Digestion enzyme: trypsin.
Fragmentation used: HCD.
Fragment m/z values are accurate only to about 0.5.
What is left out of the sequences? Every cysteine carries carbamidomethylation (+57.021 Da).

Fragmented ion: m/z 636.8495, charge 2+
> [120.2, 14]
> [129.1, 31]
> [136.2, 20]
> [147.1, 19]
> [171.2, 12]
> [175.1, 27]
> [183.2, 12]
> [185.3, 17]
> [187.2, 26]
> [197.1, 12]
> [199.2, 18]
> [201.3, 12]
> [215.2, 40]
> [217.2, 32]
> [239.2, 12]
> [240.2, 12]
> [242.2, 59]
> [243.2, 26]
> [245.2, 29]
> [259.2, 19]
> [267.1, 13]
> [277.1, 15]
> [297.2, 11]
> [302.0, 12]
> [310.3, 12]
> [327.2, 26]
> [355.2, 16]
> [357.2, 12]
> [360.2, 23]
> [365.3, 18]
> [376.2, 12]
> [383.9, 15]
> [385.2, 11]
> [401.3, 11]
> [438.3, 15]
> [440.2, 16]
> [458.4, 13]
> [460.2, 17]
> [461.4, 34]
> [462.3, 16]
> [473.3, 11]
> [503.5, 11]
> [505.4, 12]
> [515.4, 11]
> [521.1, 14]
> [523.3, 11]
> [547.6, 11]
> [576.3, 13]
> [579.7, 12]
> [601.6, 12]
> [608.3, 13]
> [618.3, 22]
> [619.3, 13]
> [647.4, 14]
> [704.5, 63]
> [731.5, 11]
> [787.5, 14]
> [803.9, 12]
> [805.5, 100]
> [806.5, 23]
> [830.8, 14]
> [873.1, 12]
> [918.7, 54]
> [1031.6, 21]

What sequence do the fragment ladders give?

The precursor appears at m/z 636.8495 with charge 2+; its neutral mass is 1271.684 Da.

With water plus a proton (19.018) as the starting point, the y ladder from the C-terminus reads:
y1 175.1: +156.1 = R
y 461.4: +286.3 = an unread stretch
y 576.3: +114.9 = D
y 647.4: +71.1 = A
y 704.5: +57.1 = G
y 805.5: +101.0 = T
y 918.7: +113.2 = L/I
y 1031.6: +112.9 = L/I
Subtracting the last y ion from MH+: 241.1 = tentatively K/Q + L/I, order unknown

b fragments, read from the N-terminus, starting with one proton (1.007):
b 129.1: +128.1 = tentatively K/Q, or A + G, order unknown
b 242.2: +113.1 = L/I
b 355.2: +113.0 = L/I

Putting the steps together: [128.1]LLLTGAD[286.3]R. This is not a full sequence. L stands for leucine or isoleucine, which have the same mass.

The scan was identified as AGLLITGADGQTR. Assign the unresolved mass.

The gap of 128.1 is AG, calculated 128.059.
The gap of 286.3 is GQT, calculated 286.128.
Calculated mass 1271.683 Da; observed 1271.684 Da.

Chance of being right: 0.99
Annotation:
ion	m/z
y8	805.5
y7	704.5
b3	242.2
y9	918.7
y4	461.4
b2	129.1
y1	175.1
a4	327.2
y8 isotope	806.5
y10	1031.6
y2-NH3	259.2
b4	355.2
y6	647.4
y5	576.3
y12^2	601.6